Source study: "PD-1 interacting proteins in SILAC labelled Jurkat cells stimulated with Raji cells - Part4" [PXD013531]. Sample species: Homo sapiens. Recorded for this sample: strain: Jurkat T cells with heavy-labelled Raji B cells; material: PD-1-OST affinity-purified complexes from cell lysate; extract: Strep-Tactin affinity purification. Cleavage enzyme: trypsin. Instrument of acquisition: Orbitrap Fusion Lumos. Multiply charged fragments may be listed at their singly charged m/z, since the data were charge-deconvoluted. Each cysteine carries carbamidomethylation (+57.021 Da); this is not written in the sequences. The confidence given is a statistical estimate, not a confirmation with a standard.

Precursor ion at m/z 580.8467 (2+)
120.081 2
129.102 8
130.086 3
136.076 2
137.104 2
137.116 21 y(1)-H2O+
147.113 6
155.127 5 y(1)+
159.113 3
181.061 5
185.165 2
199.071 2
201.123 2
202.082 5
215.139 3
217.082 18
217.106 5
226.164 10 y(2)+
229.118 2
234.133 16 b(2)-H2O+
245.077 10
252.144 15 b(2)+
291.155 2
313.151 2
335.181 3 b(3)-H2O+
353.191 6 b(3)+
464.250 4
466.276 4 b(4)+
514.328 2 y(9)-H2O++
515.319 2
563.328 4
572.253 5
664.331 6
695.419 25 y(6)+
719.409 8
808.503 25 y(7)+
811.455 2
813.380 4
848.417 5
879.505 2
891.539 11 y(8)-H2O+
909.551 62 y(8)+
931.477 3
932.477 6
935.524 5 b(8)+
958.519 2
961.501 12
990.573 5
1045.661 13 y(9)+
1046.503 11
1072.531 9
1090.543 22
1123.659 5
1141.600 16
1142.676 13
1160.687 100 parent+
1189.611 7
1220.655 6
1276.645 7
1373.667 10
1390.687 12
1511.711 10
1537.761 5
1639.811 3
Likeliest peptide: DK[Label:13C(6)15N(2)]TILNLEAK[Label:13C(6)15N(2)] (almost certain)
Formula: C38[13C]12H89N9[15N]4O17
Intensity explained: 53%
Bond coverage: 6 of 9
Source protein: Inositol 1,4,5-triphosphate receptor associated 2 (IRAG2, Q12912)
Location: 155-164